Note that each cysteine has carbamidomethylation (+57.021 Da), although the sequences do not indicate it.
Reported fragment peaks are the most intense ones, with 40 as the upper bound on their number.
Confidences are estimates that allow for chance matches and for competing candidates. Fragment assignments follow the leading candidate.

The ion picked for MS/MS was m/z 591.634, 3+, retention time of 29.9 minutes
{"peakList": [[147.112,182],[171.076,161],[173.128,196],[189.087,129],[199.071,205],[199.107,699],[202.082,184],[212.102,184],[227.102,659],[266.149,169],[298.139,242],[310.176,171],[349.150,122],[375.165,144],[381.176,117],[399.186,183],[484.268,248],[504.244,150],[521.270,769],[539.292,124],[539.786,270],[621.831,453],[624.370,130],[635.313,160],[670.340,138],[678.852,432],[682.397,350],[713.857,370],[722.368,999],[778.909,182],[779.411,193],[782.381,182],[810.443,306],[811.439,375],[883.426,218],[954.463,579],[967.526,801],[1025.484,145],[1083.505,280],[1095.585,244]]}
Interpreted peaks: y1+ +K (147.112), y5+ (682.397), y6+ +E (811.439), y8+ +GV (967.526), y8++ (484.268), y9+ +Q (1095.585), y10++ +F (621.831), y11++ +N (678.852), y12++ +S (722.368), y13++ +L (778.909), y9-H2O++ (539.292), y9-NH3++ (539.786), y11-NH3++ (670.340), y12-NH3++ (713.857), b2-H2O+ (199.071), b4-H2O+ (399.186), a2+ (189.087), internal SN (202.082), internal SNF (349.150), y13++ 13C (779.411)
Suggested sequence: ESLSNFQGVEHRLEK (prob. 0.99)
PTMs: none
Chemical formula: C76H121N23O26
Calculated monoisotopic mass: 1771.8853 Da
Matched intensity: 52%
Protein: UDP-N-acetylmuramoylalanine--D-glutamate ligase (murD, A5FIY1)
Organism: Flavobacterium johnsoniae
Precursor neutral mass: 1771.880 Da
Residues the ladder does not order: E1-S2, G8-V9, H11-E14

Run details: The sample was prepared from Flavobacterium johnsoniae UW101. The protein sample was treated with trypsin for digestion. Recorded on Orbitrap Fusion Lumos.